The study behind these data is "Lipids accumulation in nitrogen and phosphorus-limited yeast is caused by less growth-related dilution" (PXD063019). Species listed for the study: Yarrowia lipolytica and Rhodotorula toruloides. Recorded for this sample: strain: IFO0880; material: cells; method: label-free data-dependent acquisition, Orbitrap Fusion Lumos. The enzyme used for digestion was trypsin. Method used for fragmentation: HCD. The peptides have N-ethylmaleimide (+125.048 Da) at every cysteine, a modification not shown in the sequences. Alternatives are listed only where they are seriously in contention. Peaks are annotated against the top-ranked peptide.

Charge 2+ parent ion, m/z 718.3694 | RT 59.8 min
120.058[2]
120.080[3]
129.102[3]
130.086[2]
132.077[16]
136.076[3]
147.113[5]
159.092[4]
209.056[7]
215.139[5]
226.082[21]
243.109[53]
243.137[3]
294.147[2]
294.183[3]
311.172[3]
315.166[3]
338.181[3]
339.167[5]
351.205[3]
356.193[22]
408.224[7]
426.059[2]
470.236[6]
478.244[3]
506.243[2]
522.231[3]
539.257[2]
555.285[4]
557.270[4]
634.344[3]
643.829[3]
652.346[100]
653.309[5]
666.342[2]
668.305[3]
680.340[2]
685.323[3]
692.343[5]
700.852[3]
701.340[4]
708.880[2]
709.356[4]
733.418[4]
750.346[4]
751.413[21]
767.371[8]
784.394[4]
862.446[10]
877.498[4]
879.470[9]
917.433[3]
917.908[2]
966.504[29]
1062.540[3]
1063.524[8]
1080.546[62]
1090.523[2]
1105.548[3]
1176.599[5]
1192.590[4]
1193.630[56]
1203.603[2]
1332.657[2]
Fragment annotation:
- 147.113: y1
- 294.183: y2
- 351.205: y3
- 408.224: y4
- 652.346: y6
- 751.413: y7
- 879.470: y8
- 966.504: y9
- 1080.546: y10
- 1193.630: y11
- 243.109: b2
- 356.193: b3
- 470.236: b4
- 557.270: b5
- 685.323: b6
- 784.394: b7
- 129.102: y1-18
- 130.086: y1-17
- 862.446: y8-17
- 1062.540: y10-18
- 1063.524: y10-17
- 1176.599: y11-17
- 226.082: b2-17
- 338.181: b3-18
- 339.167: b3-17
- 539.257: b5-18
- 668.305: b6-17
- 767.371: b7-17
- 315.166: int(LNS)
- 506.243: int(PFGGF)
- 120.080: imm F
Peptide: NQLNSQVPFGGFK
Confidence: 99%
Elemental formula: C65H98N18O19; Mass error: -0.9 ppm; Explained intensity: 79%; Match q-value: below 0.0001; Precursor neutral mass: 1434.724 Da; Cleavage: one end was not made by the enzyme